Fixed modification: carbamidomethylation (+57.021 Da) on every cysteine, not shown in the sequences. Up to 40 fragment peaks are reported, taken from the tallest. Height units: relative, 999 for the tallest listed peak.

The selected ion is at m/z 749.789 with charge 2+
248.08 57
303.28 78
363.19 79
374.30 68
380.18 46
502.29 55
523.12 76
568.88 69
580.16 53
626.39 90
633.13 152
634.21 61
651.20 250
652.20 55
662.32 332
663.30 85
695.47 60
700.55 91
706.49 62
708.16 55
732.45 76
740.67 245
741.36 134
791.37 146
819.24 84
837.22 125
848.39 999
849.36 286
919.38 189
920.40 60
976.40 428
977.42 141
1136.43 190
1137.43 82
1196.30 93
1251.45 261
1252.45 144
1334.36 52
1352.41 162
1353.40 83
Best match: SCDCGAGECQAGVK (99%)
Cleavages seen: 12 of 13; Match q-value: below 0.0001; Measured neutral mass: 1497.563 Da
Ion assignments: b2 (248.08), y3 (303.28), b3 (363.19), y4 (374.30), y5 (502.29), b4 (523.12), y11 2+ (568.88), b5 (580.16), y12 2+ (626.39), b6-H2O (633.13), b6-H2O iso1 (634.21), b6 (651.20), b6 iso1 (652.20), y6 (662.32), y6 iso1 (663.30), y13 2+ (706.49), b7 (708.16), prec-H2O 2+ (740.67), y7 (791.37), b8-H2O (819.24), b8 (837.22), y8 (848.39), y8 iso1 (849.36), y9 (919.38), y9 iso1 (920.40), y10 (976.40), y10 iso1 (977.42), y11 (1136.43), y11 iso1 (1137.43), b11 (1196.30), y12 (1251.45), y12 iso1 (1252.45), b13-H2O (1334.36), b13 (1352.41), b13 iso1 (1353.40)

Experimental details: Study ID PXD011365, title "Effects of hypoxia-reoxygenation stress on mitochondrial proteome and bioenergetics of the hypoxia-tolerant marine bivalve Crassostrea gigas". The sample was sourced from Magallana gigas. Experimental condition: material: gill mitochondria; extract: phosphoprotein-enriched mitochondrial proteins. Proteins were digested with trypsin. Low-resolution MS/MS; allow 0.5 m/z on fragment masses.